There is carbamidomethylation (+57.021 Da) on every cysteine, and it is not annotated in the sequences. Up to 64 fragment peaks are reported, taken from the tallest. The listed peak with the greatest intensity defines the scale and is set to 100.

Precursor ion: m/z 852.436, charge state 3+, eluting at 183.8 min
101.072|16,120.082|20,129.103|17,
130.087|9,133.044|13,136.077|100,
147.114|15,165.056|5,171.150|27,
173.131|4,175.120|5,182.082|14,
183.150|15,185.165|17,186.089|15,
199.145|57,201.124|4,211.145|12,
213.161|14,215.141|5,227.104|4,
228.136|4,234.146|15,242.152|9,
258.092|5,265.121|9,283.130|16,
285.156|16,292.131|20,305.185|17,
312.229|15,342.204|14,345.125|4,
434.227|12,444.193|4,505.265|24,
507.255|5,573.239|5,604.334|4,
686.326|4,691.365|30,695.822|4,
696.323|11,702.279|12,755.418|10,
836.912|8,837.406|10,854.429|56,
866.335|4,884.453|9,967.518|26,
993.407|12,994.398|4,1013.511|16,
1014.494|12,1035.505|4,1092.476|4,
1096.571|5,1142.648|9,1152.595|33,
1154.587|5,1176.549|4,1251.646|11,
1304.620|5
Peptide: VVLPCSVQ(+0.98)EYQVGQLYSVAEASK [0.98]
PTMs: deamidation on Q8
Elemental formula: C113H179N27O38S
Calculated monoisotopic mass: 2554.2625 Da
Bond coverage: 16 of 22
Protein: Phosphatidylinositol transfer protein beta isoform (PITPNB, P48739)
Position in protein: 9-31
Protein's organism: Homo sapiens
Order not shown by the fragments: P4-V7, Y10-Q11, G13-Q14
Fragment matches: 147.114 [y1]; 234.146 [y2]; 305.185 [y3]; 434.227 [y4]; 505.265 [y5]; 604.334 [y6]; 691.365 [y7]; 854.429 [y8]; 967.518 [y9]; 1152.595 [y11]; 199.145 [b2]; 312.229 [b3]; 755.418 [b7]; 884.453 [b8]; 1013.511 [b9]; 1304.620 [b11]; 129.103 [y1-H2O]; 130.087 [y1-NH3]; 837.406 [y8-NH3]; 171.150 [a2]; 183.150 [int LP-CO]; 185.165 [int VL-CO]; 186.089 [int GQ]; 211.145 [int LP]; 213.161 [int VL]; 228.136 [int QV]; 242.152 [int QL]; 258.092 [int PC]; 285.156 [int QVG]; 292.131 [int YQ]; 345.125 [int PCS]; 444.193 [int PCSV]; 573.239 [int PCSVQ(+0.98)]; 702.279 [int PCSVQ(+0.98)E]; 101.072 [imm Q]; 133.044 [imm C(cam)]; 136.077 [imm Y]

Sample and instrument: Origin (species): Homo sapiens. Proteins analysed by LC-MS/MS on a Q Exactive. Experimental condition: method: Q Exactive, LC-MS/MS. Proteins were digested with trypsin. Frag. method: HCD.